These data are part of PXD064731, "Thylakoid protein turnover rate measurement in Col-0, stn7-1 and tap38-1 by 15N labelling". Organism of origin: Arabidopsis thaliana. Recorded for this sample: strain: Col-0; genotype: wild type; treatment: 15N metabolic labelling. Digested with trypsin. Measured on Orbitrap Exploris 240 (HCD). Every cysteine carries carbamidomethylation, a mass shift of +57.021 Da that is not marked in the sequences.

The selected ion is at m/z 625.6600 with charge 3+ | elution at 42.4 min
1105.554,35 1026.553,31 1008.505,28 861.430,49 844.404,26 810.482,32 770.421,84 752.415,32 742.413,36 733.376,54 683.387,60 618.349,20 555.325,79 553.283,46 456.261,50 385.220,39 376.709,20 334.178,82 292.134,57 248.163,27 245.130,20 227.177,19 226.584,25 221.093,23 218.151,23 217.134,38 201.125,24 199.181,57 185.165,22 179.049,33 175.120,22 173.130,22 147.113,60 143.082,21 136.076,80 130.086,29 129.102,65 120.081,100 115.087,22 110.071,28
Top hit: RLN[+0.9840]AVQSPFQDAESIAK
P(correct): 90%
Modifications: deamidation on N3; Elemental formula: C81H131N23O28; Calculated mass: 1873.9534 Da; Cleavages seen: 11 of 16; Measured neutral mass: 1873.958 Da; Order taken from the database: R1-N3, A12-I15
Labelled peaks: 147.113 [y(1) +K], 218.151 [y(2) +A], 618.349 [y(6)], 733.376 [y(7) +D], 861.430 [y(8) +Q], 1008.505 [y(9) +F], 1105.554 [y(10) +P], 553.283 [y(10)++], 385.220 [b(3) +RLN[+0.9840]], 456.261 [b(4) +A], 555.325 [b(5) +V], 683.387 [b(6) +Q], 770.421 [b(7) +S], 129.102 [y(1)-H2O], 130.086 [y(1)-NH3], 201.125 [y(2)-NH3], 844.404 [y(8)-NH3], 752.415 [b(7)-H2O], 376.709 [b(7)-H2O++], 217.134 [int PF-CO], 245.130 [int PF], 120.081 [Imm-F]